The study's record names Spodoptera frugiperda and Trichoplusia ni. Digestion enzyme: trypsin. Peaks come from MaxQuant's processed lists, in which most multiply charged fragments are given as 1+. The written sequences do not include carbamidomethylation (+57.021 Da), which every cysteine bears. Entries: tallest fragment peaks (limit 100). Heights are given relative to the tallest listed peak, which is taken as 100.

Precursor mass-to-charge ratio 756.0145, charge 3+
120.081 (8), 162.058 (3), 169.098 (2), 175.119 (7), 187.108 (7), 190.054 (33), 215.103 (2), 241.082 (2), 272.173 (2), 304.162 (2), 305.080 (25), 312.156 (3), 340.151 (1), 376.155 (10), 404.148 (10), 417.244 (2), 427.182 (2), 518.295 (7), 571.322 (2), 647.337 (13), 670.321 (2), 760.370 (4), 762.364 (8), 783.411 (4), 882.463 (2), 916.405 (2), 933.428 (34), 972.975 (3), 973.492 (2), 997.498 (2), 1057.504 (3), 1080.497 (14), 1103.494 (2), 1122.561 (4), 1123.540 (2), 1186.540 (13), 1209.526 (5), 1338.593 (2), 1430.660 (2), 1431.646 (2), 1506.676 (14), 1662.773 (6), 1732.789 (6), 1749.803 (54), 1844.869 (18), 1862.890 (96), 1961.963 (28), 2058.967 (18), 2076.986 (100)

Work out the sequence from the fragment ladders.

Precursor: m/z 756.0145; charge: 3+; neutral mass: 2265.022 Da.

The y series is read from the C-terminus and starts from water plus a proton (19.018):
y1 175.119: +156.101 = R
y2 304.162: +129.043 = E
y3 417.244: +113.082 = L/I
y4 518.295: +101.051 = T
y5 647.337: +129.042 = E
y6 762.364: +115.027 = D
y8 933.428: +171.064 = a gap, perhaps G + N
y9 1080.497: +147.069 = F
y11 1338.593: +258.096 = possibly E + E
y13 1506.676: +168.083 = a gap, perhaps A + P
y14 1662.773: +156.097 = R
y15 1749.803: +87.030 = S
y16 1862.890: +113.087 = L/I
y17 1961.963: +99.073 = V
y18 2076.986: +115.023 = D
From: last y ion; to: whole peptide (MH+); difference: 189.04 = M(+15.99) with the terminal +42.01

From the N-terminus, the b series, with one proton (1.007) as its origin:
b1 190.054: +189.047 = M(+15.99) with the terminal +42.01
b2 305.080: +115.026 = D
b3 404.148: +99.068 = V
b 760.370: +356.222 = a gap of unknown composition
b 1057.504: +297.134 = a gap of unknown composition
b 1186.540: +129.036 = E

Given the precursor mass, the b ion at 1057.504 and the y ion at 1338.593 break bonds that are 129.06 apart: E

That gives [+42.0106]-M[+15.9949]DVLSR(168.083 Da)EEF(171.064 Da)DETLER; these steps do not settle the rest. L is written for L/I.

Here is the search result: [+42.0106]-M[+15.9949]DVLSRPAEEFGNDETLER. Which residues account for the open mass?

The gap of 168.083 is PA, calculated 168.090.
The gap of 171.064 is GN, calculated 171.064.
Peptide mass: 2265.022 Da (calculated).

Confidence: 99%
What each peak is:
imm(F)	120.081
a(1)+	162.058
int PA	169.098
y(1)+	175.119
int DV-CO	187.108
b(1)+	190.054
int DV	215.103
b(2)-CH4SO+	241.082
y(2)+	304.162
b(2)+	305.080
b(3)-CH4SO+	340.151
a(3)+	376.155
b(3)+	404.148
y(3)+	417.244
int PAEE	427.182
y(4)+	518.295
y(5)+	647.337
b(6)+	760.370
y(6)+	762.364
y(8)-NH3+	916.405
y(8)+	933.428
y(17)-NH3++	972.975
b(9)+	1057.504
y(9)+	1080.497
b(10)+	1186.540
y(11)+	1338.593
y(13)+	1506.676
y(14)+	1662.773
y(15)-NH3+	1732.789
y(15)+	1749.803
y(16)-H2O+	1844.869
y(16)+	1862.890
y(17)+	1961.963
y(18)-H2O+	2058.967
y(18)+	2076.986